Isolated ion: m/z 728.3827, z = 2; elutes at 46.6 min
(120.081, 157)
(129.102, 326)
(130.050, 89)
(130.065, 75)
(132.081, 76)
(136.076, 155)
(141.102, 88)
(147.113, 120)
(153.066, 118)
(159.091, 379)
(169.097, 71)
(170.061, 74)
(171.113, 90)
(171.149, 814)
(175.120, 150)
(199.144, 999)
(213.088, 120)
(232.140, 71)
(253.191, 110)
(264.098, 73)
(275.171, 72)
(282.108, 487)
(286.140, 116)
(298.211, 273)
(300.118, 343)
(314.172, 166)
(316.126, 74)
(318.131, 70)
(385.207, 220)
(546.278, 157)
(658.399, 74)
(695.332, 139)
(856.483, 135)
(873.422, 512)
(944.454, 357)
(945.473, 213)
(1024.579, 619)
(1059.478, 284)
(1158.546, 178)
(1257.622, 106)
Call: VVVVDAPTEWQGR (prob. 99%)
Chemical formula: C65H102N18O20
Theoretical neutral mass: 1454.7518 Da
Precursor mass error: -0.6 ppm
Explained intensity: 57%
Bond coverage: 8 of 12
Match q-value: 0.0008
Observed mass: 1454.751 Da
Residues the ladder does not order: P7-E9, W10-Q11
Annotation: 175.120 -> y_1 +R | 232.140 -> y_2 +G | 546.278 -> y_4 +WQ | 873.422 -> y_7 +PTE | 944.454 -> y_8 +A | 1059.478 -> y_9 +D | 1158.546 -> y_10 +V | 1257.622 -> y_11 +V | 199.144 -> b_2 +VV | 298.211 -> b_3 +V | 171.149 -> a_2 | 141.102 -> internal AP-CO | 169.097 -> internal AP | 286.140 -> internal VDA | 314.172 -> internal VVD | 316.126 -> internal EW | 385.207 -> internal VVDA | 159.091 -> Imm-W

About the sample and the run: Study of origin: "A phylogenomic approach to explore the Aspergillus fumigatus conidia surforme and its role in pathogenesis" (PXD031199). Experimental condition: material: conidial surface peptides (trypsin shaving); medium: potato dextrose agar. Enzyme: trypsin. For these measurements the instrument was Q Exactive HF.